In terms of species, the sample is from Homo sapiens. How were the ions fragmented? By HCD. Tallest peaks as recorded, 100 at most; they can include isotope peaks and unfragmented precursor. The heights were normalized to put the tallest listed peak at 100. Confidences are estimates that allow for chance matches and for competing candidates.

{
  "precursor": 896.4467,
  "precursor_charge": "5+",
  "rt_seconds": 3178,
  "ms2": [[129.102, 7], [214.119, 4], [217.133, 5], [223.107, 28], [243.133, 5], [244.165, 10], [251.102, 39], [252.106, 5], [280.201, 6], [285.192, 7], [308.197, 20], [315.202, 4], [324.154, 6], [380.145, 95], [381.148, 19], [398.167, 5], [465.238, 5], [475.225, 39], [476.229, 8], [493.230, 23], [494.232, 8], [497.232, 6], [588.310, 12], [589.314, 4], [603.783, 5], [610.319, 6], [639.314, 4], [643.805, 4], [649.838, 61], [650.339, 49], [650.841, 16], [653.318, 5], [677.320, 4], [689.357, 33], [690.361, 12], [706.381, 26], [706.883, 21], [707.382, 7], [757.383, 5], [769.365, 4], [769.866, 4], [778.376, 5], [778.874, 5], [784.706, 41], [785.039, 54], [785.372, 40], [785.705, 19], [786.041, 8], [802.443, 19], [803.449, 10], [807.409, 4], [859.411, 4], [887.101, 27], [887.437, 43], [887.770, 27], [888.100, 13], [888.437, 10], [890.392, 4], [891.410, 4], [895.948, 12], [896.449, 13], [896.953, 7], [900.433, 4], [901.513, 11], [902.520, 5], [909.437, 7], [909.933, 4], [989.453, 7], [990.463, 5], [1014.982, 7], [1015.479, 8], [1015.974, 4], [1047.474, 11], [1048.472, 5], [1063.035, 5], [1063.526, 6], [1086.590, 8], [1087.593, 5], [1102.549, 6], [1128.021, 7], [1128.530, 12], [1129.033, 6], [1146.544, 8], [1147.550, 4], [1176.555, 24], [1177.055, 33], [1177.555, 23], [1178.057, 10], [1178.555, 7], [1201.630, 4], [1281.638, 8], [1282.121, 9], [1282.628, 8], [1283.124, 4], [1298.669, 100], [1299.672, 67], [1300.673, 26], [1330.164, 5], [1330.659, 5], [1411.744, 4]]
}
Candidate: KLC[+57.0215]YVALDFEQEMATVASSSSLEKSYELPDGQVITIGNER (very likely)
Calculated monoisotopic mass: 4477.1669 Da | Precursor mass error: +6.7 ppm | Cleavages seen: 8 of 39 | Organism: Homo sapiens | Precursor neutral mass: 4477.197 Da | Residues whose order the peaks leave open: K1-E27, P29-D30, G31-Q32, G37-R40
Interpreted peaks:
y4: 475.225
y5: 588.310
y6: 689.357
y7: 802.443
y8: 901.513
y10: 1086.590
y12: 1298.669
y12^2+: 649.838
y13: 1411.744
y13^2+: 706.381
y12-NH3: 1281.638
y24-NH3^2+: 1282.121
b15-H2O^2+: 891.410
internal-SYE: 380.145
internal-PDGQ: 398.167
internal-SYEL: 493.230
internal-PDGQV: 497.232
internal-PDGQVI: 610.319
internal-SYE isotope: 381.148
y4 isotope: 476.229
internal-SYEL isotope: 494.232
y5 isotope: 589.314
y12^2+ isotope: 650.339
y12^2+ 2nd isotope: 650.841
y6 isotope: 690.361
y13^2+ isotope: 706.883
y13^2+ 2nd isotope: 707.382
y7 isotope: 803.449
y8 isotope: 902.520
y10 isotope: 1087.593
y24-NH3^2+ isotope: 1282.628
y24-NH3^2+ 2nd isotope: 1283.124
y12 isotope: 1299.672
y12 2nd isotope: 1300.673